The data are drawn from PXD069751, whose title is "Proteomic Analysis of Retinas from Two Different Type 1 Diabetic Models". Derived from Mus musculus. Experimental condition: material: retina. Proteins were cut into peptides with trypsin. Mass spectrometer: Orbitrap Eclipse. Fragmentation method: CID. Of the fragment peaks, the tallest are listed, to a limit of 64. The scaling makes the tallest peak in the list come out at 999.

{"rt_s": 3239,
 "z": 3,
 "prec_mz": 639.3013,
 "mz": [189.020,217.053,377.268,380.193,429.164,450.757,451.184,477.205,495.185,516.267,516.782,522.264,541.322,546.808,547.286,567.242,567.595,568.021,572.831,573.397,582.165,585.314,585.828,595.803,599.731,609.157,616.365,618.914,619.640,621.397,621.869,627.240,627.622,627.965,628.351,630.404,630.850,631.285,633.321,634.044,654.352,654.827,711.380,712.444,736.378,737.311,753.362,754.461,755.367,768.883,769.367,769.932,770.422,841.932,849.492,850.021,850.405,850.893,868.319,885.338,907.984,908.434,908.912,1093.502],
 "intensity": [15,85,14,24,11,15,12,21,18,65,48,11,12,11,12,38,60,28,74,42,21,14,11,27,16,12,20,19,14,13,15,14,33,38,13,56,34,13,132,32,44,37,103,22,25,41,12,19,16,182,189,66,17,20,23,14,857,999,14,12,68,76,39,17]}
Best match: TDYDNYIMFHLINEK, 0.99
Calculated monoisotopic mass: 1914.8822 Da; Precursor mass error: -0.1 ppm; Matched intensity: 64%; Backbone bonds with an ion: 8 of 14; Protein: Major urinary protein 4 (Mup4, P11590); Position in protein: 111-125; Precursor neutral mass: 1914.882 Da; Order not shown by the fragments: T1-D2, F9-H10, L11-K15
Annotation:
  450.757 y7++
  495.185 b4
  516.267 y8++
  572.831 y9++
  616.365 y5
  633.321 p-H2O+++
  654.352 y10++
  711.380 y11++
  736.378 y6-NH3
  755.367 b12-NH3++
  768.883 y12++
  841.932 y13-NH3++
  850.405 y13++
  850.893 y13++ M+1
  868.319 b7-NH3
  885.338 b7